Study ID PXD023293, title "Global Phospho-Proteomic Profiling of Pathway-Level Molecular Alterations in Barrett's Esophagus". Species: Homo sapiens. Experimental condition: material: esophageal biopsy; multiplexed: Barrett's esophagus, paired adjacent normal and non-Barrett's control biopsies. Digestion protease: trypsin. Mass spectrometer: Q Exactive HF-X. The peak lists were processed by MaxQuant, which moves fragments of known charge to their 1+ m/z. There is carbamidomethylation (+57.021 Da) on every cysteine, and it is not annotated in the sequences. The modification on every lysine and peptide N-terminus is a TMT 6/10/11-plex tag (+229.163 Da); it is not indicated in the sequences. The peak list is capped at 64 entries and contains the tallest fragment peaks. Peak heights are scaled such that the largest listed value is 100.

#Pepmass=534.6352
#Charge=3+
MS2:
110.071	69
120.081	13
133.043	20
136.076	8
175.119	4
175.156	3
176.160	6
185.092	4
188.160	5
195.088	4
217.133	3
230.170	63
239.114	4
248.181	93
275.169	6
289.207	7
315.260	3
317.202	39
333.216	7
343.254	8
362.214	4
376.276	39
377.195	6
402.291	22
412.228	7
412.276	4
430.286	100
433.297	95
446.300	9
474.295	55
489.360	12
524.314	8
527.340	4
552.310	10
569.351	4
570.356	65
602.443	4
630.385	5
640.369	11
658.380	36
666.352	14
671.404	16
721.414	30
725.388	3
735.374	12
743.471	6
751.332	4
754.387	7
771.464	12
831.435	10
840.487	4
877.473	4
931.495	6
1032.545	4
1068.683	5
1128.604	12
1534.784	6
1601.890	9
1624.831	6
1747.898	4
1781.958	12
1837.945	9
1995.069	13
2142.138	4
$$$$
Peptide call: MIPSLCTHGK (prob. 0.98)
Formula: C64[13C]8H122N16[15N]2O18S2 | Monoisotopic mass: 1600.8835 Da | Explained intensity: 52% | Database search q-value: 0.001 | From protein: Fibrillin-1 (FBN1, P35555) | Location: 1034-1043 | Species: Homo sapiens | Neutral mass: 1600.884 Da
Fragment assignments: 110.071 -> imm. H | 133.043 -> imm. C(cam) | 185.092 -> int. PS | 195.088 -> int. HG | 230.170 -> tag ion | 239.114 -> int. TH | 333.216 -> a1 | 376.276 -> y1 | 433.297 -> y2 | 446.300 -> a2 | 474.295 -> b2 | 570.356 -> y3 | 630.385 -> a4 | 640.369 -> b4-H2O | 658.380 -> b4 | 671.404 -> y4 | 743.471 -> a5 | 771.464 -> b5 | 831.435 -> y5 | 931.495 -> b6 | 1032.545 -> b7 | 1128.604 -> y8 | 1601.890 -> parent